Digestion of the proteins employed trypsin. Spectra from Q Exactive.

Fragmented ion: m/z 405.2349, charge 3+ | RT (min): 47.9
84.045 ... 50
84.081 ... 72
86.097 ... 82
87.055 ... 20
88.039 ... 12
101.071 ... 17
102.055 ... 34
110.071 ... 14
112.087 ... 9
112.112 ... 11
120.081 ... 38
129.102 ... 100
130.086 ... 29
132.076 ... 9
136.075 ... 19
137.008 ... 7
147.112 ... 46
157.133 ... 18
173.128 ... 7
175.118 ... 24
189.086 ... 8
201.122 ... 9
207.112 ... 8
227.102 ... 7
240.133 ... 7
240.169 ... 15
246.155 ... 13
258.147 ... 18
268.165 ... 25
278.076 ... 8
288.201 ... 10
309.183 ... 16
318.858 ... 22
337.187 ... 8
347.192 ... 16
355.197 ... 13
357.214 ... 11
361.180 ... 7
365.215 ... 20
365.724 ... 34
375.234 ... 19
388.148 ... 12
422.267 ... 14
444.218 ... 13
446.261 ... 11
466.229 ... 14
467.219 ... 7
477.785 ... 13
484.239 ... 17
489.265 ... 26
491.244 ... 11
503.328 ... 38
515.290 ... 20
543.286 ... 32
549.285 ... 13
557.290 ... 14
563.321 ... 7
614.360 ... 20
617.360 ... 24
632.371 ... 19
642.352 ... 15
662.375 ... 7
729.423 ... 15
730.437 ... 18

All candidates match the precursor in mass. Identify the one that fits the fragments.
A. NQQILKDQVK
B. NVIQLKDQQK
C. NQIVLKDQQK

NQQILKDQVK, choice A. Matched b and y ion counts: 7 for A, 1 for B and 1 for C.

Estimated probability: 0.99
What each peak is: y1-H2O = 129.102, immonium L/I = 86.097, immonium K-NH3 = 84.081, immonium Q-NH3 = 84.045, y1 = 147.112, y6(2+) = 365.724, y1-NH3 = 130.086, y4 = 489.265, y5 = 617.360, a1 = 87.055, y6 = 730.437, immonium Q = 101.071, y5(2+) = 309.183, y7(2+) = 422.267, y8-NH3(2+) = 477.785, immonium D = 88.039, y3-NH3 = 357.214, b4-NH3 = 467.219
Apparently also in the isolation window: TREGVVQVAEK, 3+, precursor 405.89. Ions: y3 = 347.192, b4 = 444.218, y4 = 446.261, b5 = 543.286, b6 = 642.352